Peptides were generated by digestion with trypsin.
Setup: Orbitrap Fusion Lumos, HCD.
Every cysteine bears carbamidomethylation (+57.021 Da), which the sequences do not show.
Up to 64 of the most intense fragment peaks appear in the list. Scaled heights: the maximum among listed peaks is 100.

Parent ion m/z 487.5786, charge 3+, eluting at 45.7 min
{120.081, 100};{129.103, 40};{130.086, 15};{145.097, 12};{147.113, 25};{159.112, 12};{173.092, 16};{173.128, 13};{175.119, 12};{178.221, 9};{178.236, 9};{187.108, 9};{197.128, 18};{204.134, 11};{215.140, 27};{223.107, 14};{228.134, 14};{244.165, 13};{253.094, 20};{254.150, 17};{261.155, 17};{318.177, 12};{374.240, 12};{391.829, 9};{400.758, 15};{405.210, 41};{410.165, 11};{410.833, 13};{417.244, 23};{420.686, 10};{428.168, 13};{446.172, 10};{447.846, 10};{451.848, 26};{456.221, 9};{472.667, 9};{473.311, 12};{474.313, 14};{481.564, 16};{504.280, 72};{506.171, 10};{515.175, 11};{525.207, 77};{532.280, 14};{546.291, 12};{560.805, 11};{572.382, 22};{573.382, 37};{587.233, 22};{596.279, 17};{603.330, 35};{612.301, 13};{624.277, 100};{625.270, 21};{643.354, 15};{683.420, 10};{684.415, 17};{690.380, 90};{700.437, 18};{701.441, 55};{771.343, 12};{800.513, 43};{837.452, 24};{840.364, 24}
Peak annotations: 120.081 F immonium; 129.103 y1-H2O+; 130.086 y1-NH3+; 147.113 y1+; 187.108 y2-NH3+; 204.134 y2+; 228.134 int(QV); 253.094 b2+; 318.177 y3+; 405.210 y4+; 420.686 b8-H2O++; 504.280 y5+; 525.207 b5+; 596.279 a6+; 624.277 b6+; 690.380 y7+; 771.343 b7+; 837.452 y8+; 840.364 b8-H2O+
Match: DHSGQVFSVVSNGK (0.99)
Modified residues: none
Theoretical neutral mass: 1459.7056 Da
Precursor error: +5.8 ppm
Intensity explained: 48%
Measured neutral mass: 1459.714 Da
Order taken from the database: D1-H2, S3-Q5, S8-V9